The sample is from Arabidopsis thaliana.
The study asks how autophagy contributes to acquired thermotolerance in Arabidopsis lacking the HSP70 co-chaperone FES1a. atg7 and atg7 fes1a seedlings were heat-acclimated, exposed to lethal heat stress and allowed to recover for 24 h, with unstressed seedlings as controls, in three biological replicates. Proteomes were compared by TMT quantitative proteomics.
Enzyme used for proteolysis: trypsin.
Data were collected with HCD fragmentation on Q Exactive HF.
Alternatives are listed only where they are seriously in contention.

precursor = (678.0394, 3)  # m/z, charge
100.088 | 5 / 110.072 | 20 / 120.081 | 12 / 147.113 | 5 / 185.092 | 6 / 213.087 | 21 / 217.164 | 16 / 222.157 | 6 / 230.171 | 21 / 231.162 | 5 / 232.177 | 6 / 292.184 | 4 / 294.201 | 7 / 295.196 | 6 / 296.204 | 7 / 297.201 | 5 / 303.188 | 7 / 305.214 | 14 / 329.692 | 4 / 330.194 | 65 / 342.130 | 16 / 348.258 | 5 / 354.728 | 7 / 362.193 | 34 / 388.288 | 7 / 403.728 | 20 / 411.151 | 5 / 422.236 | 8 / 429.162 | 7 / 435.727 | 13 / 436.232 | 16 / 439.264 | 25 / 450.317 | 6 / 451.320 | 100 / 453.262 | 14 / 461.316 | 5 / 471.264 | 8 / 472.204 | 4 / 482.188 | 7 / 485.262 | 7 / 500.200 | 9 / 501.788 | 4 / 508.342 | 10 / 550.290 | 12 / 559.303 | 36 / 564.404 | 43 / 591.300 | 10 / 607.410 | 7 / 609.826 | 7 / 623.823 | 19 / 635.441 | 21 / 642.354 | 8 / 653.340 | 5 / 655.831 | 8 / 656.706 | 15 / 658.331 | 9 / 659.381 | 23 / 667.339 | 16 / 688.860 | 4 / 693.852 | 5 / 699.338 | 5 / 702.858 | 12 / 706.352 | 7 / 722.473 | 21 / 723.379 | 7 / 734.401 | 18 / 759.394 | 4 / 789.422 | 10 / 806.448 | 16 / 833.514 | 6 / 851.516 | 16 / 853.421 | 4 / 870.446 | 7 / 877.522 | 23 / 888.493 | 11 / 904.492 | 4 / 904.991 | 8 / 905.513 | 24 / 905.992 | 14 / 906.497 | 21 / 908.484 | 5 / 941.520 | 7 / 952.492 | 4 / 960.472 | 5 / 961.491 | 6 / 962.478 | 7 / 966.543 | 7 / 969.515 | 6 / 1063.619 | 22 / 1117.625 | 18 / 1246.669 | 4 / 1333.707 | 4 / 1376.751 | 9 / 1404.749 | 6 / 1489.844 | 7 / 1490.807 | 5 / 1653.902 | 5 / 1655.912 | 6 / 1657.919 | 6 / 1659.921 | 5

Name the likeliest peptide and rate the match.
(tmtpro)-RM(ox)DFVPDESAIK(tmtpro), firm

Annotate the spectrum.
451.320 (y(1)); 564.404 (y(2)); 635.441 (y(3)); 722.473 (y(4)); 851.516 (y(5)); 966.543 (y(6)); 461.316 (b(1)); 231.162 (b(1)^2); 723.379 (b(3)); 362.193 (b(3)^2); 870.446 (b(4)); 435.727 (b(4)^2); 969.515 (b(5)); 485.262 (b(5)^2); 591.300 (b(7)^2); 699.338 (b(9)^2); 659.381 (b(3)-CH4SO); 706.352 (b(3)-NH3); 806.448 (b(4)-CH4SO); 853.421 (b(4)-NH3); 905.513 (b(5)-CH4SO); 952.492 (b(5)-NH3); 941.520 (a(5)); 656.706 (precursor-CH4SO^3); 342.130 (internal-PDE); 429.162 (internal-PDES); 500.200 (internal-PDESA); 120.081 (imm(F)); 305.214 (cleaved tag)

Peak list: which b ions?
b1, b3, b4, b5, b7 and b9.